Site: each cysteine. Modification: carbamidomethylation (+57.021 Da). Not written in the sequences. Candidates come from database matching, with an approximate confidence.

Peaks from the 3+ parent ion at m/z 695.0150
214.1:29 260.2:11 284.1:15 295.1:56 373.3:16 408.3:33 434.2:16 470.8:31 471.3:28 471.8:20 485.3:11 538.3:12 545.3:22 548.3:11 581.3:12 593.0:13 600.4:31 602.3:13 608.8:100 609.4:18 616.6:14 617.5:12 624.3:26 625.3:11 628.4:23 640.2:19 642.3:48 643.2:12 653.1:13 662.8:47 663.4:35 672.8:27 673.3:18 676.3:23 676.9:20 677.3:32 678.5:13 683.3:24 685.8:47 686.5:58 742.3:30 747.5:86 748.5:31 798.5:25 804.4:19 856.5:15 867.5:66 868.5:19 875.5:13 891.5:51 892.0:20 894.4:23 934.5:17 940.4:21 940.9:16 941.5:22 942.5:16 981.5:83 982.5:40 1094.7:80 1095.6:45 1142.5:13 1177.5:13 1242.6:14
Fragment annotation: 545.3 -> y4 | 676.3 -> y5 +M | 804.4 -> y6 +Q | 608.8 -> y9++ +PEW | 742.3 -> y12++ +PGI | 891.5 -> y15++ +AAR | 941.5 -> y16++ +V | 373.3 -> b4 | 600.4 -> b6 +AR | 867.5 -> b9 +PGI | 434.2 -> b9++ | 640.2 -> b12++ +PEW | 284.1 -> b3-H2O | 538.3 -> b11-H2O++ | 868.5 -> b9 13C
Match: DSVAARPGIPEWQMQELR (good, 90%)
Modified residues: none; Elemental formula: C90H143N27O28S; Error: -4.1 ppm; Bonds covered: 8 of 17; Taxon: Prymnesium parvum; Precursor neutral mass: 2082.023 Da; Stretches of unproven order: D1-S2, A5-R6, P7-I9, P10-W12, Q15-R18

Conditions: Sample organism: Prymnesium parvum. Conditions of this sample: strain: 12B1; material: lyophilized cell pellet; extract: tryptic peptides (urea/SDS lysate). The peptides come from proteins digested with trypsin. Instrument: Orbitrap Fusion, CID. MS2 resolution: low (0.5 m/z tolerance).